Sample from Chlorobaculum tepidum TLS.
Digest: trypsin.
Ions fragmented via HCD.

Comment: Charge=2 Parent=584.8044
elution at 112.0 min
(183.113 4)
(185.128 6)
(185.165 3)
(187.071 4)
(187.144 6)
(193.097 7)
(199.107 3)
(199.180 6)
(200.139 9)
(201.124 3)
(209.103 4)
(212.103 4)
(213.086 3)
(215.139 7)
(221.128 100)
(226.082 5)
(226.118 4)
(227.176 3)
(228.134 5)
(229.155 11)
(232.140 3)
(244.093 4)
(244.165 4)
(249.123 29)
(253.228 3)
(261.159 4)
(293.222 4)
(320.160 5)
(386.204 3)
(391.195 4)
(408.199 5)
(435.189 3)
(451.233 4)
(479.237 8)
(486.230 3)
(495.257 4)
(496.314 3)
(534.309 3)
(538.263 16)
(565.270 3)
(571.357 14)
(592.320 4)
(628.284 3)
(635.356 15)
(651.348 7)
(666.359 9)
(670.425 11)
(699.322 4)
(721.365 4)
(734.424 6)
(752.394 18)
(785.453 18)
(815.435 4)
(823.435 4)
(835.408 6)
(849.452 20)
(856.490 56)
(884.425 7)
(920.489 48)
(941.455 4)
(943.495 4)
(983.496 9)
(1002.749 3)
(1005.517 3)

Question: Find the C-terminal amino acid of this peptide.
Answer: Arginine, R.

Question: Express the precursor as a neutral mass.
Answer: 1167.594 Da, found by subtracting 1.00728 from the m/z and multiplying the difference by 2.

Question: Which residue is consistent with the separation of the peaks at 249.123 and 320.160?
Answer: The gap is 71.037, which matches alanine (A), residue mass 71.037.

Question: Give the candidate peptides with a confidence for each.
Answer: TFADVTM[Oxidation]IVR
Est. probability: 0.99

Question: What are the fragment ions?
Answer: 221.128 = a2; 856.490 = y8-CH4SO; 920.489 = y8; 249.123 = b2; 849.452 = y7; 785.453 = y7-CH4SO; 635.356 = y5; 571.357 = y5-CH4SO; 670.425 = y6-CH4SO; 734.424 = y6; 320.160 = b3; 435.189 = b4; 534.309 = y4

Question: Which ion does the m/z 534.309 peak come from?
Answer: m/z 534.309: y4, the last 4 residues (MIVR), charge 1+.

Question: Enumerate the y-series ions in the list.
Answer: y4, y5, y6, y7 and y8.